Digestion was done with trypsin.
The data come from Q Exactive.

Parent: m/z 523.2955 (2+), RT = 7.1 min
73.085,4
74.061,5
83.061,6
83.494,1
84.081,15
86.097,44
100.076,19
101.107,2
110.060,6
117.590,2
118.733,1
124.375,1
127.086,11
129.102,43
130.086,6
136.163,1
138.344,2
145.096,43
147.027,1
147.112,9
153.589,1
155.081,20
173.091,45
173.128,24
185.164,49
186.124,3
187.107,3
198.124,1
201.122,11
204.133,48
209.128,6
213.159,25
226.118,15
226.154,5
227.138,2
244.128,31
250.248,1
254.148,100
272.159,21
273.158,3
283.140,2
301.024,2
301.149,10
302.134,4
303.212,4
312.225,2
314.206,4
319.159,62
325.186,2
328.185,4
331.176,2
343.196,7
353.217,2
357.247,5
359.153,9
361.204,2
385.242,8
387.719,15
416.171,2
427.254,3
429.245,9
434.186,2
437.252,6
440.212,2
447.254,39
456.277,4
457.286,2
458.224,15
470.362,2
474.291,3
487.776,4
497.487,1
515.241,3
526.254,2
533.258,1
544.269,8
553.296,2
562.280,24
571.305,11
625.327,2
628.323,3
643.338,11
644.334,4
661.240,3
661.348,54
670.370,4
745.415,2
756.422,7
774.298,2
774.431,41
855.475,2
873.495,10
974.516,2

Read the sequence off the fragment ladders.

The uncharged mass of the precursor at m/z 523.2955 (2+) is 1044.576 Da.

The y series goes from the C-terminus, and its starting value is water plus a proton (19.018):
y1 147.112: +128.094 = K
y2 204.133: +57.021 = G
y3 319.159: +115.026 = a mass that would fit D
y4 447.254: +128.095 = K
y5 562.280: +115.026 = D
y6 661.348: +99.068 = V
y7 774.431: +113.083 = L/I
y8 873.495: +99.064 = V
Intact peptide (MH+) less the final y ion: 172.09 = a gap that fits A + T (order open)

With a proton (1.007) as the starting point, the b ladder from the N-terminus reads:
b2 173.091: +172.084 = a gap that fits A + T (order open)
b3 272.159: +99.068 = V
b4 385.242: +113.083 = L/I

Combined: (172.084 Da)VLVDK(115.026 Da)GK. These steps give only the mass of each gap. Mass does not tell L from I, so L stands for either.

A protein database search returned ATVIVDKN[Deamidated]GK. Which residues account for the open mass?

The gap of 172.084 is AT, calculated 172.085.
The gap of 115.026 is N[Deamidated], calculated 115.027.
Its calculated mass is 1044.582 Da, and the precursor gives 1044.576.

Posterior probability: 0.99
Labelled peaks: 74.061 -> T immonium, 84.081 -> K-NH3 immonium, 86.097 -> L/I immonium, 101.107 -> K immonium, 129.102 -> y1-H2O, 130.086 -> y1-NH3, 145.096 -> a2, 147.112 -> y1, 155.081 -> b2-H2O, 173.091 -> b2, 173.128 -> int(TV-CO), 185.164 -> int(VI-CO), 186.124 -> y2-H2O, 187.107 -> y2-NH3, 201.122 -> int(TV), 204.133 -> y2, 213.159 -> int(VI), 244.128 -> int(DK), 254.148 -> b3-H2O, 272.159 -> b3, 301.149 -> y3-H2O, 302.134 -> y3-NH3, 312.225 -> int(VIV), 314.206 -> int(TVI), 319.159 -> y3, 328.185 -> int(IVD), 331.176 -> y6++, 343.196 -> int(VDK), 357.247 -> a4, 359.153 -> int(DKN[Deamidated]), 385.242 -> b4, 387.719 -> y7++, 427.254 -> int(VIVD), 429.245 -> y4-H2O, 437.252 -> y8++, 447.254 -> y4, 456.277 -> int(IVDK), 458.224 -> int(VDKN[Deamidated]), 487.776 -> y9++, 544.269 -> y5-H2O, 562.280 -> y5, 643.338 -> y6-H2O, 661.348 -> y6, 756.422 -> y7-H2O, 774.431 -> y7, 873.495 -> y8